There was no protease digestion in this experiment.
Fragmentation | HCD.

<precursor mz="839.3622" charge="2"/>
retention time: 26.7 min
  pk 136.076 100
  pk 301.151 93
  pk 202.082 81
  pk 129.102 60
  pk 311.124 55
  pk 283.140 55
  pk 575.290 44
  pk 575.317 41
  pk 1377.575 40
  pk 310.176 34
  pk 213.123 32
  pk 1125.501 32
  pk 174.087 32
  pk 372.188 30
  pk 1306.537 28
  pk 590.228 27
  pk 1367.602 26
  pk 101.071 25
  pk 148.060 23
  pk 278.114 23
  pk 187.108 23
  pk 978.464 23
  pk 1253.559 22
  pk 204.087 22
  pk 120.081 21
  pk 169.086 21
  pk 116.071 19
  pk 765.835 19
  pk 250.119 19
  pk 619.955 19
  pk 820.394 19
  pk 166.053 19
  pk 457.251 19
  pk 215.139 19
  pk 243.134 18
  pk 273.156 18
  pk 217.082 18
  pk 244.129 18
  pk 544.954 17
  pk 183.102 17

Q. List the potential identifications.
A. NSVAYERSAM[+15.9949]QNYE
Certainty: 99%

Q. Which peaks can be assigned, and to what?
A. Imm-Q (101.071), Imm-Y (136.076), y1 (148.060), a2 (174.087), int(SV) (187.108), b2 (202.082), int(NY-CO) (250.119), a3 (273.156), int(NY) (278.114), b3-H2O (283.140), b3 (301.151), y2 (311.124), b4 (372.188), b13 2+ (765.835), b7 (820.394), b9 (978.464), b10 (1125.501), b11 (1253.559), y10 (1306.537), b12 (1367.602), y11 (1377.575)

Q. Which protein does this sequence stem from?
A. Protachykinin-1 (Tac1, P41539), residues 113 to 126.

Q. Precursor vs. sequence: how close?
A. The theoretical value, m/z 839.3623, yields a relative error of -0.1 ppm.

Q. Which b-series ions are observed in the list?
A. b2, b3, b4, b7, b9, b10, b11, b12 and b13.

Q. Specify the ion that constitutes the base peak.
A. The peak at m/z 136.076 is Imm-Y: the immonium ion of tyrosine.